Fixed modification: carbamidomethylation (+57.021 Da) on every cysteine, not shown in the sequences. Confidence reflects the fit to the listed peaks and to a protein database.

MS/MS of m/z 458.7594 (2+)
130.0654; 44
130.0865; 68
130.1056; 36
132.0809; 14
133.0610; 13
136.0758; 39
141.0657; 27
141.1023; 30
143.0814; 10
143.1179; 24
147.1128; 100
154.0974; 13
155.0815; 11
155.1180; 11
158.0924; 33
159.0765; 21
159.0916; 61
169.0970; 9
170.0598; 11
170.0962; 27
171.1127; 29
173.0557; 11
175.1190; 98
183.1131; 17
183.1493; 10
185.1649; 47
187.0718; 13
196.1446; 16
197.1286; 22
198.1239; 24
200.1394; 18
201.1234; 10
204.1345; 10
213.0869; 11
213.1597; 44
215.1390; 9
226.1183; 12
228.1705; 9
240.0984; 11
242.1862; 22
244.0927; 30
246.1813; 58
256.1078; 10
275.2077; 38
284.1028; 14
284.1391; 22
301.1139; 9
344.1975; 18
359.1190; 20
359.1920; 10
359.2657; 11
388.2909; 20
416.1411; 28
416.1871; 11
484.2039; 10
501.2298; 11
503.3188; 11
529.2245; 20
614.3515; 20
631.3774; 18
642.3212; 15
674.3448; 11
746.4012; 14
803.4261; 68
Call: LGDQDLKK [99%]
PTMs: none
Formula: C39H69N11O14
Mass error: +1.9 ppm
Backbone bonds with an ion: 7 of 7
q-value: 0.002
Organism: Equus caballus
Measured neutral mass: 915.504 Da
Order not shown by the fragments: none
Identified fragments: 130.09 (y1-NH3); 143.12 (a2); 147.11 (y1); 171.11 (b2); 275.21 (y2); 301.11 (int(GDQ)); 359.12 (int(DQD)); 388.29 (y3); 416.14 (int(GDQD)); 501.23 (a5); 503.32 (y4); 529.22 (b5); 614.35 (y5-NH3); 631.38 (y5); 746.40 (y6); 803.43 (y7)

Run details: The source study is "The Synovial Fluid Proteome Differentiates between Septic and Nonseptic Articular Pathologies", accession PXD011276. Biological source: Equus caballus. Conditions of this sample: material: synovial fluid; health: healthy; collection: post mortem, abattoir; extract: ProteoMiner low-abundance protein enrichment, on-bead tryptic digest. The digest was prepared with trypsin. Which instrument? Q Exactive.